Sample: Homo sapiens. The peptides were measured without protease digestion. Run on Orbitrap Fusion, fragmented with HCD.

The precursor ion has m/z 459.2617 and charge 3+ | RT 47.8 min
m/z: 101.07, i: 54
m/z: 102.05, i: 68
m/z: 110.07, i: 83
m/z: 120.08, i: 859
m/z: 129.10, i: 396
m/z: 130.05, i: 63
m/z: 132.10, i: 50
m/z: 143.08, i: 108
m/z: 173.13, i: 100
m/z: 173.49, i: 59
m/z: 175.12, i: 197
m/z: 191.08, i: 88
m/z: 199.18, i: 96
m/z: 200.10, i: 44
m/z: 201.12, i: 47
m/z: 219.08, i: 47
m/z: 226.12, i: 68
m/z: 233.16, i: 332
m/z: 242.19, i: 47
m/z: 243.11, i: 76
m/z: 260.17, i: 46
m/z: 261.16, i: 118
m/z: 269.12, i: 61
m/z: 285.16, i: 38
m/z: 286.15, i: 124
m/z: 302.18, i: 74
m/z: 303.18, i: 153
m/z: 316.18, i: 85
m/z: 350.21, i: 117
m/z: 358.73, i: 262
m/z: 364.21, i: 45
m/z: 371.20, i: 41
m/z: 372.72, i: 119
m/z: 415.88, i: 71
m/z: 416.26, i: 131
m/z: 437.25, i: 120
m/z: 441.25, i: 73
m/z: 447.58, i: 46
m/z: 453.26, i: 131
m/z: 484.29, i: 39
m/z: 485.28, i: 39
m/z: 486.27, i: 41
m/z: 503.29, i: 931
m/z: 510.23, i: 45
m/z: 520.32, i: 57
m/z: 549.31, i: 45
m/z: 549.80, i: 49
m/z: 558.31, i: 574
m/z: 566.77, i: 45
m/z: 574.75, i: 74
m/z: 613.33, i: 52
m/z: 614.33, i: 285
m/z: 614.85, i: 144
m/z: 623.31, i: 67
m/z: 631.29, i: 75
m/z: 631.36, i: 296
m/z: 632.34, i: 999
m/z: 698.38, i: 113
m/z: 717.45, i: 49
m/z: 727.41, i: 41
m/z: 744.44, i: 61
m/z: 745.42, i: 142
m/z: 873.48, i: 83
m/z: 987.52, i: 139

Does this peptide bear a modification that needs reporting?
No, there is none to report.

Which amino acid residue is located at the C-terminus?
The residue is arginine (R).

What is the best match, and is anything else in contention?
FLKNQLESLQR (0.99)

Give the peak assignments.
101.07 (immonium Q), 102.05 (immonium E), 120.08 (immonium F), 173.13 (internal SL-CO), 175.12 (y1), 201.12 (internal SL), 233.16 (a2), 242.19 (internal LK), 243.11 (internal NQ), 261.16 (b2), 286.15 (y2-NH3), 303.18 (y2), 316.18 (b5 2+), 364.21 (b6-NH3 2+), 371.20 (internal KNQ), 372.72 (b6 2+), 416.26 (y3), 437.25 (b7 2+), 453.26 (p-H2O 3+), 484.29 (internal LKNQ), 485.28 (b4-H2O), 486.27 (b4-NH3), 503.29 (b4), 549.31 (y9-H2O 2+), 549.80 (y9-NH3 2+), 558.31 (y9 2+), 614.33 (b5-NH3), 614.85 (y10 2+), 631.36 (b5), 632.34 (y5), 727.41 (b6-NH3), 744.44 (b6), 745.42 (y6), 873.48 (b7), 987.52 (y8)

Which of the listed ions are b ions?
b2, b4, b5, b6 and b7.

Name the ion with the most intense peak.
Ion y5 is the peak at m/z 632.34: the last 5 residues (ESLQR), charge 1+.

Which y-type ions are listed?
y1, y2, y3, y5, y6, y8, y9 and y10.